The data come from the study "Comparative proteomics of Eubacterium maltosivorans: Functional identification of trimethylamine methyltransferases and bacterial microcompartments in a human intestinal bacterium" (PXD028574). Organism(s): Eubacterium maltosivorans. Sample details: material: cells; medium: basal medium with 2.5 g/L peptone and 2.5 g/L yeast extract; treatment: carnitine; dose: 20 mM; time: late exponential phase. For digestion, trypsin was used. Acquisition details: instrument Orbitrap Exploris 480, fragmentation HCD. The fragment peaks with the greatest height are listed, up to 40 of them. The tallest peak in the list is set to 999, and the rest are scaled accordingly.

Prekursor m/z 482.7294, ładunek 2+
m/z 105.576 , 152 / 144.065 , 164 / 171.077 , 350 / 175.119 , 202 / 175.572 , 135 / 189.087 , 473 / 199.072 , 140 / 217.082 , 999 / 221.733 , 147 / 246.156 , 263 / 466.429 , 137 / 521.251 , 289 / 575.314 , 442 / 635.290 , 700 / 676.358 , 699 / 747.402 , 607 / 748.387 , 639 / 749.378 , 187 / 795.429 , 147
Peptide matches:
1) DTINSQMR [very high]
PTMs: none
Formula: C37H65N13O15S
Theoretical neutral mass: 963.4444 Da
Mass error: -0.1 ppm
Explained intensity: 50%
Bonds covered: 4 of 7
Protein: SPFH/Band 7/PHB domain protein (CPZ25_005320, A0A4P9C5X0)
Organism: Eubacterium maltosivorans
Neutral mass: 963.444 Da
Order not shown by the fragments: D1-T2, S5-M7
Peak labels: 175.119 [y1]; 521.251 [y4]; 635.290 [y5]; 748.387 [y6]; 217.082 [b2]; 199.072 [b2-H2O]; 189.087 [a2]